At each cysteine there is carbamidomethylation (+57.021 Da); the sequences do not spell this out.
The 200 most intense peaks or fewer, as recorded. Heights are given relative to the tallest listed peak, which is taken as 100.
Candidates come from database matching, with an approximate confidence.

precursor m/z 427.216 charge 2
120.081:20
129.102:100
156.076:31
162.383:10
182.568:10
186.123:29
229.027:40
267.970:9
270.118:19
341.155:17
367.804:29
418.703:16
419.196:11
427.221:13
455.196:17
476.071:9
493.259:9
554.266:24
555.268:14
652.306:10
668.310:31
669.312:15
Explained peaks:
  156.08 y1+
  186.12 b2+
  270.12 y3+
  341.16 y4+
  418.70 precursor-NH3++
  455.20 y5+
  554.27 y6+
  555.27 y6+ 13C
  668.31 y7+
  669.31 y7+ 13C
Sequence: GKNVNAGGH [99%]
Monoisotopic mass: 852.4202 Da
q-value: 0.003
Source protein: Non-selective voltage-gated ion channel VDAC1 (VDAC1, P21796)
Location: 265-273
Taxon: Homo sapiens
Neutral mass: 852.417 Da
Specificity: one end was not made by the enzyme
Residues whose order the peaks leave open: G1-K2

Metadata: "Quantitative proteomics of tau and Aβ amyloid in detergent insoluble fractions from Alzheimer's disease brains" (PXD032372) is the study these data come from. The sample derives from Homo sapiens. The sample: material: frontal cortex; clinical group: Alzheimer's disease. Peptides were produced with Lys-N as the protease. For these measurements the instrument was Orbitrap Eclipse and fragmentation was done by HCD.